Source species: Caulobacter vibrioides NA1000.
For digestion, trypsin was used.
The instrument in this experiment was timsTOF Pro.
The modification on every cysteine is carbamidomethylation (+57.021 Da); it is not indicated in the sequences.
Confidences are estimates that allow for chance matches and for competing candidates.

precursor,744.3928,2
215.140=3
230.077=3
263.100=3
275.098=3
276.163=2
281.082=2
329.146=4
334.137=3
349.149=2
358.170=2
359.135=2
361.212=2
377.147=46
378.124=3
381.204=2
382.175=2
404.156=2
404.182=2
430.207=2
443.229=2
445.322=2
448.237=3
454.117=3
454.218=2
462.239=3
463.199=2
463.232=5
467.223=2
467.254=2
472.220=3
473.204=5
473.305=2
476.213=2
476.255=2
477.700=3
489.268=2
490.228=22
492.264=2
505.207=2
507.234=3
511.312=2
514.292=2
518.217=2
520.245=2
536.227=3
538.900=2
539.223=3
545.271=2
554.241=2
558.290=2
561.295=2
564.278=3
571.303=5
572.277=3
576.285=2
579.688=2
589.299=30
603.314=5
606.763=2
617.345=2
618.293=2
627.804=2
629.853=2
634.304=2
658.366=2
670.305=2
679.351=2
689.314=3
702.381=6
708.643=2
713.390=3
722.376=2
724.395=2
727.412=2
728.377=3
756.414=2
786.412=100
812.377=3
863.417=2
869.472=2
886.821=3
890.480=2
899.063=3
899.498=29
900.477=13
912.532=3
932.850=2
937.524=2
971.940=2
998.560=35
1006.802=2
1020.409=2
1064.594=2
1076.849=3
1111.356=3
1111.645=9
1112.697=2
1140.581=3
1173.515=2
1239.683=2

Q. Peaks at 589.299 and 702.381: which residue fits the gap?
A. The two peaks differ by 113.082; this matches leucine or isoleucine (L/I), residue mass 113.084.

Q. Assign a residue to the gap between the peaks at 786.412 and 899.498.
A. The match is leucine or isoleucine (L/I): gap 113.086, residue mass 113.084.

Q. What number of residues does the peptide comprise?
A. The peptide is 14 residues long.

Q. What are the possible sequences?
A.
1. NDFIVIPIEGGGTR, high, 99%

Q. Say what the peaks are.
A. b2 230.077, y2 276.163, a3 349.149, b3-H2O 359.135, b3 377.147, y5-NH3 430.207, b4-H2O 472.220, b4-NH3 473.204, b4 490.228, b5-NH3 572.277, y6 576.285, b5 589.299, y12^2 629.853, b6 702.381, y8 786.412, y9 899.498, b8 912.532, y10 998.560, y11 1111.645

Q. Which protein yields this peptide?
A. L,D-transpeptidase LdtD (ldtD, A0A0H3C6Z6), residues 363 to 376.

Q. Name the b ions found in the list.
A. b2, b3, b4, b5, b6 and b8.

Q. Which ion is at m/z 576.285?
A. The ion y6 gives the peak at m/z 576.285; it corresponds to the last 6 residues (EGGGTR), charge 1+.